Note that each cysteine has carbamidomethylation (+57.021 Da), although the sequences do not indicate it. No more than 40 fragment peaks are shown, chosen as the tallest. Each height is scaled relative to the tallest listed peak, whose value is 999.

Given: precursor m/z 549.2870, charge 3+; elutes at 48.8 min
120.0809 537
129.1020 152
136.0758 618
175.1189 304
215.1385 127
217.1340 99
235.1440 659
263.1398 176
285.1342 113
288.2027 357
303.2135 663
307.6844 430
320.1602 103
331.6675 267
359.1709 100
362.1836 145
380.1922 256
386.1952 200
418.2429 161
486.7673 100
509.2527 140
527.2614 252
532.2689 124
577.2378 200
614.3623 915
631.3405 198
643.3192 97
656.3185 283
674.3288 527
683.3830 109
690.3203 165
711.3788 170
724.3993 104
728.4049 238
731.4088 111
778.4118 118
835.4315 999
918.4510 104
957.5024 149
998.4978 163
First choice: E(+14.02)VHFFPFNPVDKR [highly likely]
Chemical formula: C79H112N20O19 | Monoisotopic mass: 1644.8413 Da | Precursor mass error: -1.3 ppm | Intensity explained: 54% | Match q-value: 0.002 | Precursor neutral mass: 1644.839 Da | Residues whose order the peaks leave open: E1-H3, P9-V10
Peak assignments:
y5	614.3623
y2	303.2135
immonium F	120.0809
b5	674.3288
y5++	307.6844
y1	175.1189
b5-H2O	656.3185
b3	380.1922
b4	527.2614
y6	728.4049
b6++	386.1952
y6-NH3	711.3788
y3	418.2429
b3-H2O	362.1836
b4-H2O	509.2527
a2	215.1385
internal HF	285.1342
b7	918.4510
internal PFN	359.1709
y8++	486.7673

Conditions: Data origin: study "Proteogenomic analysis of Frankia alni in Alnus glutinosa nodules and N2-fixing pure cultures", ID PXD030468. The sample: organism: Frankia alni; strain: ACN14a. Digestion enzyme: trypsin. Measured on Q Exactive HF.